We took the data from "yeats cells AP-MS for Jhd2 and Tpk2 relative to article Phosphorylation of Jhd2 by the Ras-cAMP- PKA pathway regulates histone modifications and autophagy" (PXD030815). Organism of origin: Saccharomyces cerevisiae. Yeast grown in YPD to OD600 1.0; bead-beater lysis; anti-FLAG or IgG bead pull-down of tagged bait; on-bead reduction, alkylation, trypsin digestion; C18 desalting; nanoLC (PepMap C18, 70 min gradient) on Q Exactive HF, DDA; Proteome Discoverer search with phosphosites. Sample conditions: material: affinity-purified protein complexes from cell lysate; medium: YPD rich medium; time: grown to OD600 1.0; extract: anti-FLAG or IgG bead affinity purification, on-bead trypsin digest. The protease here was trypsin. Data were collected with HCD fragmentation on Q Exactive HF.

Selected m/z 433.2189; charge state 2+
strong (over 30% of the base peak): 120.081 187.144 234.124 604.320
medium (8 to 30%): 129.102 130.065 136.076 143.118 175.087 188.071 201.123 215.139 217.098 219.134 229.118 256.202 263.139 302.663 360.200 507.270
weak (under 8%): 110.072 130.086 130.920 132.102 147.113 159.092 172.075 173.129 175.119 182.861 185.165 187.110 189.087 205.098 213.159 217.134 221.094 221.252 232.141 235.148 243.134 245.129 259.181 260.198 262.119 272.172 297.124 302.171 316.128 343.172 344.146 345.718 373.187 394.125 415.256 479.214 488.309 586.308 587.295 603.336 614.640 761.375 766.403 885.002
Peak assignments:
* 604.32 = y5
* 234.12 = a2
* 120.08 = imm(F)
* 507.27 = y4
* 302.66 = y5++
* 360.20 = y3
* 217.13 = int FP-CO
* 175.12 = y1
* 587.30 = y5-NH3
* 245.13 = int FP
* 373.19 = int PFQ
* 343.17 = y3-NH3
* 262.12 = b2
* 232.14 = y2
Ranked matches:
#1 NFPFQGR (confidence 98%)
Molecular formula: C40H56N12O10; Calculated mass: 864.4242 Da; Explained intensity: 44%; Source protein: Nuclear and cytoplasmic polyadenylated RNA-binding protein PUB1 (PUB1, P32588); Organism: Saccharomyces cerevisiae; Order taken from the database: N1-F2